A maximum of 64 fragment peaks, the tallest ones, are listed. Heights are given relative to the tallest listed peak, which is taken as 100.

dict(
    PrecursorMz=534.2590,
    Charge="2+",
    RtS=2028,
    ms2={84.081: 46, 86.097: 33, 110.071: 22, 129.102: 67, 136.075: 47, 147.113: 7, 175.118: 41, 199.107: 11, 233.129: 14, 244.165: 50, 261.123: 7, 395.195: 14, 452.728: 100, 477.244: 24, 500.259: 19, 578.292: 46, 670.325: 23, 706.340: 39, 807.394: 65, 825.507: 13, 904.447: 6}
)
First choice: YPTQTGSASR
Estimated confidence: 99%
Modified residues: none
Elemental formula: C44H70N14O17
Monoisotopic mass: 1066.5043 Da
Bond coverage: 6 of 9
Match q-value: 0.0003
From protein: Metal-pseudopaline receptor CntO (PP_3155, Q88I46)
Assignments:
m/z 175.118: y1
m/z 477.244: y5
m/z 578.292: y6
m/z 706.340: y7
m/z 807.394: y8
m/z 904.447: y9
m/z 452.728: y9(2+)
m/z 261.123: b2
m/z 395.195: y8-18(2+)
m/z 233.129: a2
m/z 199.107: int(PT)
m/z 136.075: immonium Y

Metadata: The sample originates from Pseudomonas putida KT2440. Proteins were digested with trypsin. Tandem mass spectra were obtained on LTQ Orbitrap XL.